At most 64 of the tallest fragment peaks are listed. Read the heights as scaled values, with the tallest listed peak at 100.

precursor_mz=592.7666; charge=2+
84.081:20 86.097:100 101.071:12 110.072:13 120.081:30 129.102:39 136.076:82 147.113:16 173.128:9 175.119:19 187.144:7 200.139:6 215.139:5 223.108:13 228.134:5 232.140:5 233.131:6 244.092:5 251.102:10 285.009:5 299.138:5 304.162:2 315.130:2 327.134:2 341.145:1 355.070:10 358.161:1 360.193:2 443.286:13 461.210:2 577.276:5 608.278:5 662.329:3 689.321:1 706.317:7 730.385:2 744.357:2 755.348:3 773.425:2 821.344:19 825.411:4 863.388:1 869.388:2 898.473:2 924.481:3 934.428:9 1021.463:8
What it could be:
* YSIDEC[+57.0215]LER | 0.99
Intensity explained: 52%
Bonds covered: 7 of 8
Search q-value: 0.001
Interpreted peaks: Imm-L/I at 86.097, Imm-Y at 136.076, y6 at 821.344, y1 at 175.119, a2 at 223.108, b2 at 251.102, y7 at 934.428, y8 at 1021.463, y5 at 706.317, y4 at 577.276, y2 at 304.162, int(IDE) at 358.161

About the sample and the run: The protease used was trypsin. Spectra from Q Exactive HF.